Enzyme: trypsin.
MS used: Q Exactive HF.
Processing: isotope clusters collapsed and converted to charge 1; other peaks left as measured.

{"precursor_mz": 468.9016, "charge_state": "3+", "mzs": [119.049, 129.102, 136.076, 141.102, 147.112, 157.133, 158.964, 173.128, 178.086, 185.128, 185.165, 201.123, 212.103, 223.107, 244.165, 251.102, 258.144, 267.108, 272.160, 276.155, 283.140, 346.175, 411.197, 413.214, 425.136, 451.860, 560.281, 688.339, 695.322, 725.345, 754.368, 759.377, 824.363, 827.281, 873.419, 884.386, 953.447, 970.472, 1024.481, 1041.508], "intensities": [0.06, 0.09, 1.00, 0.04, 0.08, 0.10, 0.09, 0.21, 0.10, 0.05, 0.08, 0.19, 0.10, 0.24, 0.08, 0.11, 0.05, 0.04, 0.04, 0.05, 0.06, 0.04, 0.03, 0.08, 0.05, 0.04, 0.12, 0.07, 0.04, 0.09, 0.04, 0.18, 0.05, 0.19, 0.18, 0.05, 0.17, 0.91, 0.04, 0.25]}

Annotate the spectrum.
y1 = 147.112 | y2 = 276.155 | y3 = 413.214 | y4 = 560.281 | y5 = 688.339 | y6 = 759.377 | y7 = 873.419 | y8 = 970.472 | y9 = 1041.508 | b2 = 251.102 | y1-H2O = 129.102 | y2-H2O = 258.144 | y8-NH3 = 953.447 | y9-NH3 = 1024.481 | b3-H2O = 346.175 | a2 = 223.107 | internal IA-CO = 157.133 | internal SI-CO = 173.128 | internal IA = 185.128 | internal SI = 201.123 | internal PN = 212.103 | internal HE = 267.108 | internal SIA = 272.160 | internal APN = 283.140 | internal PNAQ = 411.197 | internal PNAQFH = 695.322 | Y immonium = 136.076

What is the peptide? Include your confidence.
{"YSIAPNAQFHEK": 0.99}

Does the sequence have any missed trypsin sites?
Missed cleavages: none.

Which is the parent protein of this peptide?
Copper resistance protein CopC/CopD (NVIE_014300, A0A060HK45), residues 37 to 48.